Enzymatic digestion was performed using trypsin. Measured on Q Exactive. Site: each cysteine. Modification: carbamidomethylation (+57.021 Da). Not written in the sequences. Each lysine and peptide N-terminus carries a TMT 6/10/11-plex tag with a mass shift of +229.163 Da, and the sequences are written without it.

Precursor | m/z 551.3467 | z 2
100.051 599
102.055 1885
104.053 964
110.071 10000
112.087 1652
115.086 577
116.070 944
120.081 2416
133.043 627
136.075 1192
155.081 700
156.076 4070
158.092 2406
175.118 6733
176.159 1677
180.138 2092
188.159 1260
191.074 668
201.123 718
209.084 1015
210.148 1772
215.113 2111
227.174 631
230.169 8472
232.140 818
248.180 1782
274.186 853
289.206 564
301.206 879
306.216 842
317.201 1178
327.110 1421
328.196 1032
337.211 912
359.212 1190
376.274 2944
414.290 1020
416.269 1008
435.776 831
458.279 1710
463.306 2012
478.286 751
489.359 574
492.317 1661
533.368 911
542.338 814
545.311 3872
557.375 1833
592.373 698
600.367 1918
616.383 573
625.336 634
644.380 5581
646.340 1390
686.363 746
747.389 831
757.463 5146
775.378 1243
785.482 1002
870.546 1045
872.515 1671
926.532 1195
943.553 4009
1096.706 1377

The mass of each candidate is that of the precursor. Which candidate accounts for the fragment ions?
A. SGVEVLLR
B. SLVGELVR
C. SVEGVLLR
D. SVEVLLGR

It is D, SVEVLLGR. Compare the matched b and y ions: 3 for A, 4 for B, 6 for C and 10 for D.

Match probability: 99%
Peak labels:
mz,ion
175.118,y1
232.140,y2
557.375,y5
785.482,y7
317.201,b1
416.269,b2
545.311,b3
644.380,b4
757.463,b5
870.546,b6
158.092,y1-NH3
215.113,y2-NH3
328.196,y3-NH3
289.206,a1
616.383,a4
542.338,precursor-H2O(2+)
102.055,imm(E)
112.087,imm(R-NH3)
230.169,intact tag